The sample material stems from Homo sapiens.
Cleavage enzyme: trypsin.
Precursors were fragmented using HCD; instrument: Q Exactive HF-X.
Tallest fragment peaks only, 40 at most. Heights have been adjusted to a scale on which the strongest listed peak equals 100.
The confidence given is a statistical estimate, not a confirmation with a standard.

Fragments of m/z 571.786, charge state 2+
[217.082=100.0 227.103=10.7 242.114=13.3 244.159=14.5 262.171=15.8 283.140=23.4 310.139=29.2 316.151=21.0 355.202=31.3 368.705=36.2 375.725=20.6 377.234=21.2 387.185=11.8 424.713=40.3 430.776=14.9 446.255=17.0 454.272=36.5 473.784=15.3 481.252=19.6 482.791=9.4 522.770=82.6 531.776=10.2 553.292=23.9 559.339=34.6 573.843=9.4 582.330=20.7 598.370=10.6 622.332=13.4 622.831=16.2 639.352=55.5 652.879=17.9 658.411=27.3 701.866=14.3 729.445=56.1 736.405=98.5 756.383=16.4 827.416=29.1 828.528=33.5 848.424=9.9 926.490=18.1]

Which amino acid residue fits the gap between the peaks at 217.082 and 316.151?
Between the peaks lies a gap of 99.069, matching valine (V), for which the residue mass is 99.068.

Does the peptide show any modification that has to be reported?
Yes; phosphorylation on S7 and a SILAC label on K10.

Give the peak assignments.
377.234: y3 +PEK[Label:2H(4)], 756.383: y6 +VLS[Phospho], 827.416: y7 +A, 926.490: y8 +V, 217.082: b2 +SE, 316.151: b3 +V, 387.185: b4 +A, 262.171: y2-H2O, 446.255: y4-H3PO4, 559.339: y5-H3PO4, 658.411: y6-H3PO4, 729.445: y7-H3PO4

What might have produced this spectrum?
SEVAVLS[Phospho]PEK[Label:2H(4)] (secure, 99%)

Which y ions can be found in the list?
y3, y6, y7 and y8.